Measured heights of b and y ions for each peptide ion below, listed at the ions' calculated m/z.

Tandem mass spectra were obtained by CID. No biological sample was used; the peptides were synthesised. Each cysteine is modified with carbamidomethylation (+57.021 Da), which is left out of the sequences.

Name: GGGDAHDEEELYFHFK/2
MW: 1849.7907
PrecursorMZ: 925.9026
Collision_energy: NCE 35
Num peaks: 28
294.181 13 y2
431.240 27 y3
434.657 3 b9^2+
495.195 27 b6
578.309 33 y4
610.222 40 b7
637.252 7 b12^2+
710.786 3 b13^2+
739.264 13 b8
741.372 73 y5
747.338 73 y11^2+
779.316 93 b14^2+
782.857 100 y12^2+
840.370 7 y13^2+
852.850 100 b15^2+
854.456 50 y6
868.307 53 b9
897.392 23 y15^2+
983.499 27 y7
997.349 37 b10
1110.433 60 b11
1112.541 27 y8
1241.584 50 y9
1273.497 83 b12
1356.611 83 y10
1420.565 87 b13
1493.670 17 y11
1557.624 23 b14

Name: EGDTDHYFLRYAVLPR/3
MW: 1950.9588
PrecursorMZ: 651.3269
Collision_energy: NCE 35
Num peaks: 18
385.256 14 y3
437.767 27 y7^2+
484.324 27 y4
494.309 23 y8^2+
555.361 18 y5
567.843 64 y9^2+
617.778 9 b10^2+
649.374 14 y10^2+
717.904 73 y11^2+
718.425 100 y6
734.828 9 b12^2+
775.417 73 y12^2+
784.362 5 b13^2+
818.295 5 b7
825.941 32 y13^2+
840.904 5 b14^2+
883.455 18 y14^2+
911.965 9 y15^2+

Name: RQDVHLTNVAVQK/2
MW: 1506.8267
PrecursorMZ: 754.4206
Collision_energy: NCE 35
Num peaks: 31
275.171 8 y2
285.167 8 b2
374.240 12 y3
380.222 8 y7^2+
400.194 48 b3
425.730 12 b7^2+
436.764 12 y8^2+
445.277 20 y4
482.752 28 b8^2+
499.262 20 b4
505.293 4 y9^2+
532.286 52 b9^2+
544.345 12 y5
567.804 100 b10^2+
612.341 12 y11^2+
617.339 56 b11^2+
636.321 28 b5
658.388 20 y6
676.370 16 y12^2+
681.368 88 b12^2+
749.405 4 b6
850.453 8 b7
872.520 12 y8
964.496 12 b8
1009.579 16 y9
1063.564 36 b9
1108.647 24 y10
1134.601 32 b10
1223.674 4 y11
1233.670 64 b11
1361.728 20 b12

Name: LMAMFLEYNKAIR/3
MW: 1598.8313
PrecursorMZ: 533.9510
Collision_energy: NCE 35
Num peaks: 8
245.132 5 b2
316.169 2 b3
447.209 1 b4
503.788 2 y8^2+
577.322 8 y9^2+
642.842 7 y10^2+
678.361 100 y11^2+
743.881 8 y12^2+

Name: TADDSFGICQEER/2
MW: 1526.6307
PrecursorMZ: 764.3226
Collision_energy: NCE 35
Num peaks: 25
288.119 3 b3
304.162 6 y2
403.146 7 b4
433.204 9 y3
490.178 5 b5
519.737 2 y8^2+
561.263 13 y4
563.253 3 y9^2+
620.767 4 y10^2+
637.246 12 b6
678.280 12 y11^2+
694.268 6 b7
713.799 2 y12^2+
721.293 100 y5
807.352 26 b8
834.377 15 y6
891.399 84 y7
967.383 5 b9
1038.467 31 y8
1095.441 4 b10
1125.499 16 y9
1224.484 4 b11
1240.526 6 y10
1353.526 5 b12
1355.553 6 y11

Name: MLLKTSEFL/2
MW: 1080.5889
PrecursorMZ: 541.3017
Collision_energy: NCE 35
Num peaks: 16
245.132 39 b2
279.170 23 y2
358.216 14 b3
402.220 2 b7^2+
408.213 2 y3
419.239 4 y7^2+
475.754 56 b8^2+
486.311 6 b4
495.245 2 y4
587.359 4 b5
596.293 8 y5
674.391 5 b6
724.388 26 y6
803.433 44 b7
837.472 100 y7
950.556 60 y8

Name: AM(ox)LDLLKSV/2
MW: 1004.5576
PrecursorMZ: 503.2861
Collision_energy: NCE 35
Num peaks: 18
205.118 44 y2
219.080 34 b2
280.194 1 y5^2+
332.164 20 b3
333.213 71 y3
394.250 1 y7^2+
401.231 6 b7^2+
444.747 40 b8^2+
446.297 28 y4
447.191 22 b4
467.768 7 y8^2+
559.381 17 y5
560.275 26 b5
673.359 89 b6
674.408 64 y6
787.492 100 y7
801.454 65 b7
888.486 22 b8

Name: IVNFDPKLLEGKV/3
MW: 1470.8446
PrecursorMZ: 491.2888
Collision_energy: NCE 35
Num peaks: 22
213.160 10 b2
216.626 4 y4^2+
303.203 3 y3
327.203 3 b3
393.758 2 y7^2+
407.727 2 b7^2+
432.245 23 y4
442.284 100 y8^2+
464.269 33 b8^2+
474.271 22 b4
499.798 3 y9^2+
520.811 1 b9^2+
545.329 1 y5
573.332 6 y10^2+
589.298 23 b5
613.843 35 b11^2+
630.353 87 y11^2+
658.413 3 y6
677.890 11 b12^2+
679.888 16 y12^2+
686.351 4 b6
883.561 3 y8

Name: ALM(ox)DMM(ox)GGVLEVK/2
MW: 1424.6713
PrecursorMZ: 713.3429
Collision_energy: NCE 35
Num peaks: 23
246.181 17 y2
332.164 6 b3
375.224 22 y3
447.191 8 b4
488.308 38 y4
490.251 3 y9^2+
578.231 13 b5
587.376 7 y5
621.282 100 y11^2+
644.398 10 y6
677.824 29 y12^2+
701.419 40 y7
725.267 8 b6
782.288 4 b7
839.310 9 b8
848.455 38 y8
938.378 28 b9
979.495 16 y9
1051.462 31 b10
1094.522 42 y10
1180.505 32 b11
1241.557 8 y11
1279.573 25 b12

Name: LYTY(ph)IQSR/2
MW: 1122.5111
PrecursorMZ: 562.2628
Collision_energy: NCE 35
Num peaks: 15
175.119 1 y1
262.151 8 y2
277.155 21 b2
378.202 7 b3
390.210 8 y3
424.189 25 y6^2+
503.294 11 y4
505.721 16 y7^2+
621.232 4 b4
734.316 5 b5
746.323 18 y5
847.371 100 y6
862.375 7 b6
949.407 3 b7
1010.434 2 y7

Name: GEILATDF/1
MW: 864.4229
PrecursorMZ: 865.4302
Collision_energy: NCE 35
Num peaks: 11
281.113 2 y2
300.155 7 b3
382.161 2 y3
413.239 11 b4
453.198 15 y4
484.277 42 b5
566.282 22 y5
585.324 86 b6
679.366 16 y6
700.351 100 b7
808.409 15 y7

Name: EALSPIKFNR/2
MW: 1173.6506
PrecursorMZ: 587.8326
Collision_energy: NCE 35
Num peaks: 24
175.119 4 y1
201.087 14 b2
289.162 5 y2
314.171 8 b3
339.208 5 y5^2+
387.735 38 y6^2+
401.203 7 b4
431.251 47 y7^2+
436.230 23 y3
443.755 2 b8^2+
487.793 28 y8^2+
498.256 6 b5
500.777 4 b9^2+
523.311 33 y9^2+
564.325 30 y4
611.340 3 b6
677.409 9 y5
739.435 3 b7
774.462 100 y6
861.494 39 y7
886.503 4 b8
974.578 7 y8
1000.546 4 b9
1045.615 1 y9